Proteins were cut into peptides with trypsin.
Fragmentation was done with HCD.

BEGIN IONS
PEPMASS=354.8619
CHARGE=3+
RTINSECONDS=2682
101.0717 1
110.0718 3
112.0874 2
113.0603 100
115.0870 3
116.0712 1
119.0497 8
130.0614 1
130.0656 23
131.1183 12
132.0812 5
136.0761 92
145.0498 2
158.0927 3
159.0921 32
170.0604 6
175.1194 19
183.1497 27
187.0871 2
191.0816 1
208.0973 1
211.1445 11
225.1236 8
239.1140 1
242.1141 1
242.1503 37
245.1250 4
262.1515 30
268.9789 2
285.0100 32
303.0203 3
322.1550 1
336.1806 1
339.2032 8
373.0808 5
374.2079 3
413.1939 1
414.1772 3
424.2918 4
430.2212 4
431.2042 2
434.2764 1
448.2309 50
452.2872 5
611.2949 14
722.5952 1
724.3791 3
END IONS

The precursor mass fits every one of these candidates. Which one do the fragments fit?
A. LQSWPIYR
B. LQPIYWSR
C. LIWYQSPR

B

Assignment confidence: 0.90
What each peak is: 175.1194 y1, 262.1515 y2, 448.2309 y3, 611.2949 y4, 724.3791 y5, 242.1503 b2, 339.2032 b3, 452.2872 b4, 158.0927 y1-NH3, 245.1250 y2-NH3, 430.2212 y3-H2O, 431.2042 y3-NH3, 225.1236 b2-NH3, 434.2764 b4-H2O, 424.2918 a4, 183.1497 internal PI-CO, 211.1445 internal PI, 374.2079 internal PIY, 101.0717 Imm-Q, 112.0874 Imm-R-NH3, 136.0761 Imm-Y, 159.0921 Imm-W